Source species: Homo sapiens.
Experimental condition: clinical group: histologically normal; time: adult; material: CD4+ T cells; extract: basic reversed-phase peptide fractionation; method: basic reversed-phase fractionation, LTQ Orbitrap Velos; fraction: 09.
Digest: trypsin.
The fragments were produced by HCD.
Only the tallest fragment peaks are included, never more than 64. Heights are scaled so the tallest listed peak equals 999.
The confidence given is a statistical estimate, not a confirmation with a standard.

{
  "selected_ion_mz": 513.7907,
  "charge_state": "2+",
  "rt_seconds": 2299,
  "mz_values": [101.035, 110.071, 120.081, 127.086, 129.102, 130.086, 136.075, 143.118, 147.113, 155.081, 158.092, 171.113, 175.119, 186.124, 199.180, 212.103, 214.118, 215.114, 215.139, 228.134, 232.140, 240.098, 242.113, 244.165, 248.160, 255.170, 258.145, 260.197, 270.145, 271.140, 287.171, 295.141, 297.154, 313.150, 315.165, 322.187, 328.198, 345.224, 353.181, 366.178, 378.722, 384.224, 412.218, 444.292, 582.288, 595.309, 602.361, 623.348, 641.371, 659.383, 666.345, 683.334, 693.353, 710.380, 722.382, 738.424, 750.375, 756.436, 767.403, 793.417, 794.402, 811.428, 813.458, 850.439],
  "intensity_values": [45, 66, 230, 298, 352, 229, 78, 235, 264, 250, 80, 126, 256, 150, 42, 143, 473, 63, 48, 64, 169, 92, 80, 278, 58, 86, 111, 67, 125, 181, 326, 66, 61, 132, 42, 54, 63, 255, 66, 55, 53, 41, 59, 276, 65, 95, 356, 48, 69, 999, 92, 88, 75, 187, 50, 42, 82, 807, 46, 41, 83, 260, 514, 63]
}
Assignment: [Carbamyl]-GLGPGSAVLGR (0.99)
Formula: C43H75N15O14; Calculated mass: 1025.5618 Da; Precursor mass error: +4.9 ppm; Matched intensity: 61%; Taxon: Homo sapiens
What each peak is: 659.383 y7 | 756.436 y8 | 813.458 y9 | 214.118 b2 | 602.361 y6 | 127.086 int(GP-CO) | 444.292 y4 | 175.119 y1 | 345.224 y3 | 155.081 int(GP) | 143.118 int(LG-CO) | 271.140 b3 | 232.140 y2 | 186.124 a2 | 212.103 int(GPG) | 313.150 int(PGSA) | 171.113 int(LG) | 258.145 int(SAV) | 242.113 int(PGS) | 158.092 y1-NH3 | 641.371 y7-H2O | 215.114 y2-NH3 | 328.198 y3-NH3 | 412.218 int(PGSAV) | 378.722 y8²⁺ | 101.035 b1 | 738.424 y8-H2O | 315.165 int(GSAV)